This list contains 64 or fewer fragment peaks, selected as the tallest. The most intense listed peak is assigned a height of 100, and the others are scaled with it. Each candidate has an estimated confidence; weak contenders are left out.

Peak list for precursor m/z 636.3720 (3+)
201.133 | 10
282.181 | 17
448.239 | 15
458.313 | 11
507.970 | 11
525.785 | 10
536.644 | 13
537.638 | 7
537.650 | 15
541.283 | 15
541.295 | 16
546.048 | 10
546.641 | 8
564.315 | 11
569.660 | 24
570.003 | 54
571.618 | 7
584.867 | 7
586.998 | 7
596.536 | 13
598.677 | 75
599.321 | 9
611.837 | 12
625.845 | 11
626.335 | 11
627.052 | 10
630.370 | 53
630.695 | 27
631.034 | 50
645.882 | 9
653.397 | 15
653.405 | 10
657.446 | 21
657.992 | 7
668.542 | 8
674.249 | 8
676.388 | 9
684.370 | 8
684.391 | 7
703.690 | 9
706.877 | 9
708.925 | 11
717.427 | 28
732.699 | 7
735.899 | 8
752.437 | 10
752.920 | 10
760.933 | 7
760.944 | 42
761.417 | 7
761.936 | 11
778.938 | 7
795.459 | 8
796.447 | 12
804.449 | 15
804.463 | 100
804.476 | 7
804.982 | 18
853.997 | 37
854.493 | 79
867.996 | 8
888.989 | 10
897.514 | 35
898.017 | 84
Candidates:
* LSVSSQHRGQGIAKALVR, probability 99%
Molecular formula: C81H143N29O24 | Mass error: +4.2 ppm | Share of listed intensity explained: 49% | Cleavages seen: 11 of 17 | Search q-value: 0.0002 | Neutral mass: 1906.094 Da | Residues the ladder does not order: G9-I12, A13-K14, L16-R18
Annotated peaks: {"282.181": "b3-H2O", "448.239": "b8++", "458.313": "y4", "536.644": "y15+++", "584.867": "y11++", "598.677": "y17+++", "625.845": "b12++", "630.370": "precursor-H2O+++", "630.695": "precursor-NH3+++", "631.034": "precursor-NH3+++ isotope", "653.397": "y12++", "657.446": "y6", "708.925": "y13-NH3++", "717.427": "y13++", "752.437": "y14-NH3++", "760.933": "b15++", "760.944": "y14++", "795.459": "y15-H2O++", "804.463": "y15++", "853.997": "y16++", "888.989": "y17-NH3++", "897.514": "y17++"}

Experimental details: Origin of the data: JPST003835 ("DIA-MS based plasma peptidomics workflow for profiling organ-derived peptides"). Material from Mus musculus was analysed. Proteolytic digestion was not part of the sample preparation. Analysis was carried out on timsTOF HT.